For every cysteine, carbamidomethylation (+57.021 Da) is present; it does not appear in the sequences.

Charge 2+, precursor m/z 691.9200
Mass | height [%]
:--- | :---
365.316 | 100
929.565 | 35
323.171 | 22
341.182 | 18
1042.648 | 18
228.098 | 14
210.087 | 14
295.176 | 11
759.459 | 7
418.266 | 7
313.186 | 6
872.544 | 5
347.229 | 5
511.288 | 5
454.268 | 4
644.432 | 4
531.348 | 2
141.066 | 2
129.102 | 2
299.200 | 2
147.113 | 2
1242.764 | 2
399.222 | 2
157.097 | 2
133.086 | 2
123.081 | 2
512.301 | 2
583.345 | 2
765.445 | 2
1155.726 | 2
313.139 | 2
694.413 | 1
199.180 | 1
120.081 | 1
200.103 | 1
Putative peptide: [+43.0058]-PSLLGLDLLASLK (99%)
Elemental formula: C63H111N15O19 | Monoisotopic mass: 1381.8181 Da | Error: +5.3 ppm | Protein: Pre-mRNA-splicing factor ATP-dependent RNA helicase PRP16 (DHX38, Q92620) | Position in protein: 46-58 | Species: Homo sapiens | Measured neutral mass: 1381.825 Da | Residues whose order the peaks leave open: S11-L12
Fragment assignments:
y9: 929.565
b3-H2O: 323.171
b3: 341.182
y10: 1042.648
b2: 228.098
b2-H2O: 210.087
y7: 759.459
y4: 418.266
a3: 313.186
y8: 872.544
y3: 347.229
b5: 511.288
b4: 454.268
y6: 644.432
y5: 531.348
b1: 141.066
y1-H2O: 129.102
y1: 147.113
y12: 1242.764
LGLD internal: 399.222
y11: 1155.726
a2: 200.103

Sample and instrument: Sample species: Homo sapiens. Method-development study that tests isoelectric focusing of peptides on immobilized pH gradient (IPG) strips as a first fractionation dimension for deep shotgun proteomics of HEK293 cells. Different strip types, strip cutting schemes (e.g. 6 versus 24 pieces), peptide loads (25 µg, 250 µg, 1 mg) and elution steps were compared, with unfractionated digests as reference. The sample: run type: fraction series; strain: HEK293; material: cells; fraction: 03. Cleavage enzyme: trypsin. Fragmentation method: HCD.